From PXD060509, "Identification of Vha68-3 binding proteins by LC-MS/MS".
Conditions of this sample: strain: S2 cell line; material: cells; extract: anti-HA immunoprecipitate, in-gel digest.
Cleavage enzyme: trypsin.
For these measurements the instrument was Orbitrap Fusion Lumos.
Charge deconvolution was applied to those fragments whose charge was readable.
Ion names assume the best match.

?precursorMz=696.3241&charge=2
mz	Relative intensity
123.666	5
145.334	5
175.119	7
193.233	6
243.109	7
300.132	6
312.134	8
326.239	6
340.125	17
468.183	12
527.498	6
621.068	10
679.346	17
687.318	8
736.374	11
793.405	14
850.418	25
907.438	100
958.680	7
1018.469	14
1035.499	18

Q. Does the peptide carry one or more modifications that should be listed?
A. No, none to report.

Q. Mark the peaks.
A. 175.119 -> y1, 679.346 -> y6, 736.374 -> y7, 850.418 -> y9, 907.438 -> y10, 1035.499 -> y11, 243.109 -> b4, 1018.469 -> y11-NH3, 340.125 -> b5-NH3, 468.183 -> b6-NH3, 687.318 -> precursor-H2O²⁺, 300.132 -> int(GNQ)

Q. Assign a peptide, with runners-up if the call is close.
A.
* GGAGNQGGGGGGYINR (prob. 99%)

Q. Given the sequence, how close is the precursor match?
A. m/z calculated: 696.3242. Resulting error: -0.1 ppm.

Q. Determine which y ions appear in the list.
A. y1, y6, y7, y9, y10 and y11.